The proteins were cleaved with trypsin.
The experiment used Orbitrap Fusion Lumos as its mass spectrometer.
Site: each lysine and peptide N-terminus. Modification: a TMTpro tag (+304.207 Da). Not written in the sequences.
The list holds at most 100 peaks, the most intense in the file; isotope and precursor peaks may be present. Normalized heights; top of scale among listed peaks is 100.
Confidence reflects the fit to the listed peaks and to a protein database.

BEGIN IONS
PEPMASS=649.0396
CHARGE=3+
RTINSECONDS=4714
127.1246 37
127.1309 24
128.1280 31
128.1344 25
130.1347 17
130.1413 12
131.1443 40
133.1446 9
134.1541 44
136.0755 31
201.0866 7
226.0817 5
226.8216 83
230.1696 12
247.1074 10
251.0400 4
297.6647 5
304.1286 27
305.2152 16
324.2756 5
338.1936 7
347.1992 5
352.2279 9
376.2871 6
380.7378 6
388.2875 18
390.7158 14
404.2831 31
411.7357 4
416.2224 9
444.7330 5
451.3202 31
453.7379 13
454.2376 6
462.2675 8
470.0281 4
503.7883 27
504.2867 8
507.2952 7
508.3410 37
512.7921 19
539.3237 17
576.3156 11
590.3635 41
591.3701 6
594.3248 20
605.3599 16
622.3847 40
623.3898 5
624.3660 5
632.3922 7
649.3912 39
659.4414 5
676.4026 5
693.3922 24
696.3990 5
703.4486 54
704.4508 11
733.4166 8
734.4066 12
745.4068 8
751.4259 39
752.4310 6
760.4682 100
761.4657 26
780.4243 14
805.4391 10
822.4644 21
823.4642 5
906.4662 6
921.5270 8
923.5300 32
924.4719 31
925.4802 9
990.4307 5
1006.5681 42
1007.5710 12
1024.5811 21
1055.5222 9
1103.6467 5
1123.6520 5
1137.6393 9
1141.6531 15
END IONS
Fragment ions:
760.4682,b4
703.4486,b3
134.1541,reporter ion
1006.5681,b6-H2O
590.3635,b2
131.1443,reporter ion
622.3847,y3
751.4259,y4
508.3410,y2
127.1246,reporter ion
923.5300,b5
128.1280,reporter ion
451.3202,y1
136.0755,imm(Y)
404.2831,b1
761.4657,b4 M+1
128.1344,reporter ion
127.1309,reporter ion
1024.5811,b6
822.4644,y5
130.1347,reporter ion
605.3599,y3-NH3
305.2152,intact tag
130.1413,reporter ion
1007.5710,b6-H2O M+1
734.4066,y4-NH3
704.4508,b3 M+1
805.4391,y5-NH3
133.1446,reporter ion
733.4166,y4-H2O
921.5270,y6
201.0866,AE internal
752.4310,y4 M+1
591.3701,b2 M+1
376.2871,a1
623.3898,y3 M+1
823.4642,y5 M+1
1123.6520,b7
411.7357,y5++
Candidate sequences:
1) VWLGYTVAENGK (secure, 99%)
Monoisotopic mass: 1944.0966 Da; Precursor mass error: +0.2 ppm; Cleavages seen: 11 of 11; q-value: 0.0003; Order not shown by the fragments: none